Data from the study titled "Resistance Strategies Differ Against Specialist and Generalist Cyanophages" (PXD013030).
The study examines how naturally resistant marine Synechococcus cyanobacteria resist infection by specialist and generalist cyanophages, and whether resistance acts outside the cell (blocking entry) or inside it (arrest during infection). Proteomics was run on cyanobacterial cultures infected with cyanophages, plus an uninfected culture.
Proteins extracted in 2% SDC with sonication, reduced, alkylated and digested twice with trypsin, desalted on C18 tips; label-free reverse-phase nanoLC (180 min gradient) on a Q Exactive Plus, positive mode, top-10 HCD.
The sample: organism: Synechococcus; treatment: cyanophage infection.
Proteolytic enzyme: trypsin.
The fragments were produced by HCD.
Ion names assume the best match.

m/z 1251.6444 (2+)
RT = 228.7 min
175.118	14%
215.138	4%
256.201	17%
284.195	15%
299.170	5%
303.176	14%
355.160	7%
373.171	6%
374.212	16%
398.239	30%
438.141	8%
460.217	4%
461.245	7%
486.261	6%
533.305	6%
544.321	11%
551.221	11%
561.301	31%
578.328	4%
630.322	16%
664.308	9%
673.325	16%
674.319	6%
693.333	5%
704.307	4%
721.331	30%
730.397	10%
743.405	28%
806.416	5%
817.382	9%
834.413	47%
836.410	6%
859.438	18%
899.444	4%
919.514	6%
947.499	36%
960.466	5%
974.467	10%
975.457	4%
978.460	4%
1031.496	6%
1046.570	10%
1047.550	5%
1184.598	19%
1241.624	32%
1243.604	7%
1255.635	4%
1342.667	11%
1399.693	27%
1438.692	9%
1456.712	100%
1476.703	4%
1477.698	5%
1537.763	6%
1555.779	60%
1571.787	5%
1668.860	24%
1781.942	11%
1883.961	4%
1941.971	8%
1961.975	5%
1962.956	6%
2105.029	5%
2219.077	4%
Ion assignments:
- 175.118: y1 +R
- 303.176: y3 +GA
- 374.212: y4 +A
- 544.321: y6 +GI
- 730.397: y7 +W
- 859.438: y8 +E
- 974.467: y9 +D
- 1184.598: y11 +PL
- 1241.624: y12 +G
- 1342.667: y13 +T
- 1399.693: y14 +G
- 1456.712: y15 +G
- 1555.779: y16 +V
- 1668.860: y17 +I
- 1781.942: y18 +L
- 1941.971: y19 +C[+57.0215]
- 2105.029: y20 +Y
- 2219.077: y21 +N
- 284.195: b2 +[+57.0215]-LI
- 398.239: b3 +N
- 561.301: b4 +Y
- 721.331: b5 +C[+57.0215]
- 834.413: b6 +L
- 947.499: b7 +I
- 1046.570: b8 +V
- 1438.692: y15-H2O
- 1537.763: y16-H2O
- 704.307: b5-NH3
- 817.382: b6-NH3
- 256.201: a2
- 533.305: a4
- 693.333: a5
- 806.416: a6
- 299.170: int GIAG
- 438.141: int NYC[+57.0215]
Top hit: [+57.0215]-LINYC[+57.0215]LIVGGTGPLDEWGIAGAR
Estimated probability: 70%